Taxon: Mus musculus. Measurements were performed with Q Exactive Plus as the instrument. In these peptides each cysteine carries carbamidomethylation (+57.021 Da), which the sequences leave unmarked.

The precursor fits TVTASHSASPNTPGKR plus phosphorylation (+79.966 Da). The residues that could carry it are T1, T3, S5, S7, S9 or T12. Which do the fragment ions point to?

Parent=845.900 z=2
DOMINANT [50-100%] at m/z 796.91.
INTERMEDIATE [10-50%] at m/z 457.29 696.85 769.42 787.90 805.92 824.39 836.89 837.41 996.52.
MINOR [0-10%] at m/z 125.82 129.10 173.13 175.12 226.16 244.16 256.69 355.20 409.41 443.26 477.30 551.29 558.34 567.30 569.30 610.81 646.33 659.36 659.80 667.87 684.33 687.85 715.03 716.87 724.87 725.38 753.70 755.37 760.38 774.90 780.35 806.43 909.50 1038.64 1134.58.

Localized to S9: TVTASHSAS[+79.9663]PNTPGKR. Fits S9, not S7: b7 at 684.33 and b8 at 755.37. S9 fits y5 at 558.34 and y7 at 769.42; the alternative, T12, fails to. Ion(s) b7 at 684.33 and b8 at 755.37: match for S9, no match for S5.

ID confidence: almost certain, 99%
Peak assignments: 173.13 (a2), 175.12 (y1), 355.20 (b4-H2O), 457.29 (y4), 558.34 (y5), 567.30 (y11-H3PO4++), 610.81 (y12-H3PO4++), 646.33 (y13-H3PO4++), 659.80 (y12++), 684.33 (b7), 696.85 (y14-H3PO4++), 755.37 (b8), 769.42 (y7), 796.91 (precursor-H3PO4++), 824.39 (b9-H3PO4), 836.89 (precursor-H2O++), 837.41 (precursor-NH3++), 909.50 (y9-H3PO4), 996.52 (y10-H3PO4)